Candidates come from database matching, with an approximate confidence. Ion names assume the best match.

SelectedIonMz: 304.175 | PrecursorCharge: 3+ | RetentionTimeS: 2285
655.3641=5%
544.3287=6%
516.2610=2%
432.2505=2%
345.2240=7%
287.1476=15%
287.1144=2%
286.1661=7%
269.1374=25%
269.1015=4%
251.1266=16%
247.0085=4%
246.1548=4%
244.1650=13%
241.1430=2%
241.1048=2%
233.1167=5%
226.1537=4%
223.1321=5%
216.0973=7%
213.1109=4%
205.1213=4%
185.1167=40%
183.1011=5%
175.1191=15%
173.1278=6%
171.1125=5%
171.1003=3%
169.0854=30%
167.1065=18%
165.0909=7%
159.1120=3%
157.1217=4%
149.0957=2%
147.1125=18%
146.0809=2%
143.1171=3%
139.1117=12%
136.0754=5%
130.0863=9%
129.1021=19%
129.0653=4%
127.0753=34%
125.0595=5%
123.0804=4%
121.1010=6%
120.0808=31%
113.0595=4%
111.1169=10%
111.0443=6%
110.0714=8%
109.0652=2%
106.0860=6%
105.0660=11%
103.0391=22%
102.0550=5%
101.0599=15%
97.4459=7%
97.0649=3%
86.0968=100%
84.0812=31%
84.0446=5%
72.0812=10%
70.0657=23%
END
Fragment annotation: y1 175.1191, y3 345.2240, imm(P) 70.0657, imm(Q-NH3) 84.0446, imm(L/I) 86.0968
Shortlist: {"AAQPPTGIR": "very weak"}
Precursor neutral mass: 909.503 Da

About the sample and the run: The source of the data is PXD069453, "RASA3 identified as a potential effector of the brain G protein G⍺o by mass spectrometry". Sample origin: Mus musculus. The study asks whether activated Gαo directly binds effector proteins in the brain. Gαo complexes were immunopurified from mouse brain lysates pretreated with GDP or GTPγS, with control IgG immunoprecipitations as negative controls, in triplicate, and analysed by LC-MS/MS to find proteins enriched with active Gαo. Sample conditions: material: whole brain lysate immunoprecipitate; treatment: anti-Gαo IP, GTPγS; dose: 100 µM nucleotide; extract: gel plug in-gel tryptic digest. The proteins had been digested by trypsin. Fragmentation: HCD; instrument: Q Exactive Plus.